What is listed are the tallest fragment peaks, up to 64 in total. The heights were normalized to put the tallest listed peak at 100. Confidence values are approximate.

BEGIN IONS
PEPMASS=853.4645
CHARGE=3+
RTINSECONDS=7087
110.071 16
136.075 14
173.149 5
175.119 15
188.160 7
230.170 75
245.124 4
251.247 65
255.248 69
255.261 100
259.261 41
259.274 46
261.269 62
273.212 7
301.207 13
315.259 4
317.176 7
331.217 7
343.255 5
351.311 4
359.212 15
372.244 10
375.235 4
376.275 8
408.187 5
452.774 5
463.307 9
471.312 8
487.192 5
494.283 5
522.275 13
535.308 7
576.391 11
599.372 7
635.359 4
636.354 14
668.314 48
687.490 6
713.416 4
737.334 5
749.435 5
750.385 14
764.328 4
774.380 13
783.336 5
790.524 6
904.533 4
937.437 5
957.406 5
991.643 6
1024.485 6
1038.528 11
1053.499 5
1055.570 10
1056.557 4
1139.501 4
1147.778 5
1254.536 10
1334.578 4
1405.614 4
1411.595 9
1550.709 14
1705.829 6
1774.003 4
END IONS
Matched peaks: 376.275 [y1], 463.307 [y2], 576.391 [y3], 790.524 [y5], 1147.778 [y6], 359.212 [b1], 522.275 [b2], 635.359 [b3], 750.385 [b4], 1053.499 [b7], 1411.595 [b10], 331.217 [a1], 494.283 [a2], 136.075 [Imm-Y], 230.170 [whole tag]
Match: [TMT6plex]-EYLDSTDENDK[TMT6plex]TILSK[TMT6plex] (confidence 90%)
Chemical formula: C103[13C]12H187N22[15N]3O39 | Share of listed intensity explained: 22% | Bonds covered: 10 of 15 | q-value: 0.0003 | Protein match: GDP-fucose protein O-fucosyltransferase 2 (MGAL_10B073902, A0A8B6CG18) | Location: 257-272 | Taxon: Mytilus galloprovincialis | Residues the ladder does not order: S5-D7, E8-D10, T12-I13
Another precursor seems to contribute: [TMT6plex]-LQQNQVDIHDDFIQSC[Carbamidomethyl]VDR (3+), giving 175.119 [y1], 471.312 [b2], 599.372 [b3], 713.416 [b4], 1024.485 [y8], 1055.570 [b7], 1254.536 [y10]

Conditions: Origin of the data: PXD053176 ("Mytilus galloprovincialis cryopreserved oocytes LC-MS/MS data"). Sample source (organism): Mytilus galloprovincialis. The sample: material: oocytes; multiplexed conditions: seawater control, DMSO 1.5 M, ethylene glycol 1.5 M, each cryoprotectant with flash freezing or monitored slow freezing; fraction: 3. enzyme=trypsin. The peptides were measured on LTQ Orbitrap Elite.